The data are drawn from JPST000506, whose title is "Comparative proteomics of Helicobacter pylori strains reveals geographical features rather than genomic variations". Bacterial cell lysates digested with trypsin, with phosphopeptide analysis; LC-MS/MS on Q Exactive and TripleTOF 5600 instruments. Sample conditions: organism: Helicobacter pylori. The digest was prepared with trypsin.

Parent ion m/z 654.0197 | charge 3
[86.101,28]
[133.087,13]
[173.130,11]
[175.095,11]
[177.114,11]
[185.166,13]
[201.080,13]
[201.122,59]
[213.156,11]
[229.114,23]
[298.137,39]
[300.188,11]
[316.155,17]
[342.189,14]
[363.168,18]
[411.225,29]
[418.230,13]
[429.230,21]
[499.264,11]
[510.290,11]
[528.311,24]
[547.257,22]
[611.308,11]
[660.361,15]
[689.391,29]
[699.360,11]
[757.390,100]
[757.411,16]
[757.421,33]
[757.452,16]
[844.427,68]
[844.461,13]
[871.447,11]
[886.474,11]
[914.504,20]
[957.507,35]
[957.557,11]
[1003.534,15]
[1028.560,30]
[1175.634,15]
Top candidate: DLSIVLGSFAISPIEAAEK (secure, 99%)
Explained intensity: 57%
Backbone bonds with an ion: 11 of 18
Order not fixed by the main ion series: D1-L2, L6-S8, I14-E15, A16-K19
Matched peaks:
201.122  a2
229.114  b2
298.137  b3-H2O
316.155  b3
363.168  int. GSFA
411.225  b4-H2O
418.230  y4
429.230  b4
510.290  b5-H2O
528.311  b5
660.361  y6
757.411  y7
757.421  y15-H2O++
844.427  y8
914.504  b9-H2O
957.507  y9
1003.534  b10
1028.560  y10
1175.634  y11